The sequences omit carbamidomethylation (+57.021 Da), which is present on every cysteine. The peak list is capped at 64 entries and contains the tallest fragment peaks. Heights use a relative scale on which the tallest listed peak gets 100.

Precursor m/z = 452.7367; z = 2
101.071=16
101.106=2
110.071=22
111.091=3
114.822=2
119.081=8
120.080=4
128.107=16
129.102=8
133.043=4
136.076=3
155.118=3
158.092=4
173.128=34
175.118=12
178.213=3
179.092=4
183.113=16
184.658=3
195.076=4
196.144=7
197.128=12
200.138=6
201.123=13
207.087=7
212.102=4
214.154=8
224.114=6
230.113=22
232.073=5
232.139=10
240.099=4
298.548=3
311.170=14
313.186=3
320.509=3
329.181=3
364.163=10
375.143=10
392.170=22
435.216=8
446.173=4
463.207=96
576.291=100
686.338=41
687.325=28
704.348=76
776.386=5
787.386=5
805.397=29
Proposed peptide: VTQIACGR [near certain, 99%]
Modified residues: only the fixed ones; Chemical formula: C36H65N13O12S; Monoisotopic mass: 903.4596 Da; Cleavages seen: 7 of 7; Measured neutral mass: 903.459 Da
Explained peaks:
175.118 → y1
232.139 → y2
392.170 → y3
463.207 → y4
576.291 → y5
704.348 → y6
805.397 → y7
201.123 → b2
329.181 → b3
158.092 → y1-NH3
375.143 → y3-NH3
687.325 → y6-NH3
787.386 → y7-H2O
183.113 → b2-H2O
311.170 → b3-H2O
173.128 → a2
212.102 → int(TQ-H2O)
230.113 → int(TQ)
232.073 → int(AC)
313.186 → int(QIA)
101.071 → immonium Q
133.043 → immonium C(cam)

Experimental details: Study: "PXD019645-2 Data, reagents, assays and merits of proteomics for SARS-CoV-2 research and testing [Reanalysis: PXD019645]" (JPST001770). Cleaved with trypsin. The instrument in this experiment was Orbitrap Fusion Lumos.